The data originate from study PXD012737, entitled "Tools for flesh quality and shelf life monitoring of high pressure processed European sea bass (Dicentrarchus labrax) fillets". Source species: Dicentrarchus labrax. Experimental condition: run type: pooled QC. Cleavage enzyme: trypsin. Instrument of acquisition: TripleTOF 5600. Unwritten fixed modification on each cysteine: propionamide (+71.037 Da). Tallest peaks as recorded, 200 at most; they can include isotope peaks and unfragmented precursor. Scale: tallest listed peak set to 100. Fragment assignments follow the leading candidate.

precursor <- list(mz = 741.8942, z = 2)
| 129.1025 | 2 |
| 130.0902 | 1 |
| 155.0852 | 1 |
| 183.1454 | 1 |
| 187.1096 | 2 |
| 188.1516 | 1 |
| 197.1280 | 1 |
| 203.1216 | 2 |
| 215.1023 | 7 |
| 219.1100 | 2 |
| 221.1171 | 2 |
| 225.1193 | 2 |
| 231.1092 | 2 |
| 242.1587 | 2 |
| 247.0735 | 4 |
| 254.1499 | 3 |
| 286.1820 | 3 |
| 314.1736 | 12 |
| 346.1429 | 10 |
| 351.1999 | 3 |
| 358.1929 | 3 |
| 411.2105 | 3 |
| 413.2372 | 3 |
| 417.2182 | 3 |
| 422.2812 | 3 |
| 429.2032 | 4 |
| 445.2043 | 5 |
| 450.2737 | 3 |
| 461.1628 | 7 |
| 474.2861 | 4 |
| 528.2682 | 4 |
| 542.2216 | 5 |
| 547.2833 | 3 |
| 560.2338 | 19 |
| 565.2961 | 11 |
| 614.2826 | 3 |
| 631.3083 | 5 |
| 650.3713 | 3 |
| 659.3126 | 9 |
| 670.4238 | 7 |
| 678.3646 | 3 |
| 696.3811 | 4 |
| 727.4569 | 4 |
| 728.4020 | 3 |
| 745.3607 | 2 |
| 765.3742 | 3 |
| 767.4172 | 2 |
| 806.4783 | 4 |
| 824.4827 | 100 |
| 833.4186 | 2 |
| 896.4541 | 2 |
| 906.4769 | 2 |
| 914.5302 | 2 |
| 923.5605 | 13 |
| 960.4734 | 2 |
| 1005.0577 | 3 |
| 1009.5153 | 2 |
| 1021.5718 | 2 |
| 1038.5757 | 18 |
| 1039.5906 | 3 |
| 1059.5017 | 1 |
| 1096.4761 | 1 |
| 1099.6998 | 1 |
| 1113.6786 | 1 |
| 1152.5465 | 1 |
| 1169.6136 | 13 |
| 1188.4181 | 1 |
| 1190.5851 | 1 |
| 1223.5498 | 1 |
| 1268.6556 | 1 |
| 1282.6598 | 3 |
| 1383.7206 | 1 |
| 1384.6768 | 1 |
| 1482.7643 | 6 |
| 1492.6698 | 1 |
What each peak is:
474.2861 → y4+
670.4238 → y6+ +PV
824.4827 → y8+ +PG
923.5605 → y9+ +V
1038.5757 → y10+ +D
1169.6136 → y11+ +M
1383.7206 → y13+ +DV
215.1023 → b2+ +VD
314.1736 → b3+ +V
445.2043 → b4+ +M
560.2338 → b5+ +D
659.3126 → b6+ +V
1009.5153 → b10+
129.1025 → y1-H2O+
358.1929 → y3-NH3+
806.4783 → y8-H2O+
1021.5718 → y10-NH3+
542.2216 → b5-H2O+
187.1096 → a2+
417.2182 → a4+
631.3083 → a6+
197.1280 → internal VP
247.0735 → internal MD
254.1499 → internal VPG
346.1429 → internal DVM
351.1999 → internal VPGP
450.2737 → internal PGPVV
565.2961 → internal PGPVVD
Best hit: VDVMDVPGPVVDLK
Estimated confidence: 0.99
Monoisotopic mass: 1481.7800 Da; Precursor error: -4.1 ppm; Explained intensity: 72%; Bonds covered: 8 of 13; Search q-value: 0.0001; Source protein: Titin (A0A8P4FY84); Location: 7929-7942; Taxon: Dicentrarchus labrax; Measured neutral mass: 1481.774 Da; Residues the ladder does not order: P7-G8, P9-V10, V11-K14